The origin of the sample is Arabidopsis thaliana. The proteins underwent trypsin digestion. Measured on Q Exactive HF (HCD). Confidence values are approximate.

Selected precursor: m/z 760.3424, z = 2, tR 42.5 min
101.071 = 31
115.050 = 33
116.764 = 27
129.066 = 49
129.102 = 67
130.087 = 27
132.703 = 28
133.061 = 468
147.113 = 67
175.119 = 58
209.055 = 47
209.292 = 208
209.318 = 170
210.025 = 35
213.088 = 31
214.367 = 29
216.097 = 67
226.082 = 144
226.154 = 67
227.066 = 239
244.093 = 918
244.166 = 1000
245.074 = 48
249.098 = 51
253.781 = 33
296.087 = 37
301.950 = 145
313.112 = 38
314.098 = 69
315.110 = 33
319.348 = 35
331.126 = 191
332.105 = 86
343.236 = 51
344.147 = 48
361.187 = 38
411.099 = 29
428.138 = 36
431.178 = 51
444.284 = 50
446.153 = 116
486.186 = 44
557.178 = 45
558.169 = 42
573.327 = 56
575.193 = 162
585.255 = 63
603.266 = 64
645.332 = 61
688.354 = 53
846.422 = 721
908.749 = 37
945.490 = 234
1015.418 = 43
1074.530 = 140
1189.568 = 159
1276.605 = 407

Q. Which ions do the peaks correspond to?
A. 147.113 -> y(1) +K; 244.166 -> y(2) +P; 343.236 -> y(3) +V; 444.284 -> y(4) +T; 573.327 -> y(5) +E; 688.354 -> y(6) +D; 846.422 -> y(8) +SA; 945.490 -> y(9) +V; 1074.530 -> y(10) +E; 1189.568 -> y(11) +D; 1276.605 -> y(12) +S; 244.093 -> b(2) +DQ; 331.126 -> b(3) +S; 446.153 -> b(4) +D; 575.193 -> b(5) +E; 129.102 -> y(1)-H2O; 130.087 -> y(1)-NH3; 226.154 -> y(2)-H2O; 226.082 -> b(2)-H2O; 227.066 -> b(2)-NH3; 313.112 -> b(3)-H2O; 314.098 -> b(3)-NH3; 428.138 -> b(4)-H2O; 557.178 -> b(5)-H2O; 558.169 -> b(5)-NH3; 216.097 -> a(2); 344.147 -> DEV internal; 431.178 -> SDEV internal; 101.071 -> immonium Q

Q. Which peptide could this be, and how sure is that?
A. DQSDEVSADETVPK
Estimated confidence: near certain
Close rivals: nothing close

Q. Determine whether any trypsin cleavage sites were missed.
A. No site was missed.

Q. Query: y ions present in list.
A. y1, y2, y3, y4, y5, y6, y8, y9, y10, y11 and y12.

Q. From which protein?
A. Similarity to heat shock protein (Q9FND5), residues 2502 to 2515 (not unique: other genes encoding it, 5).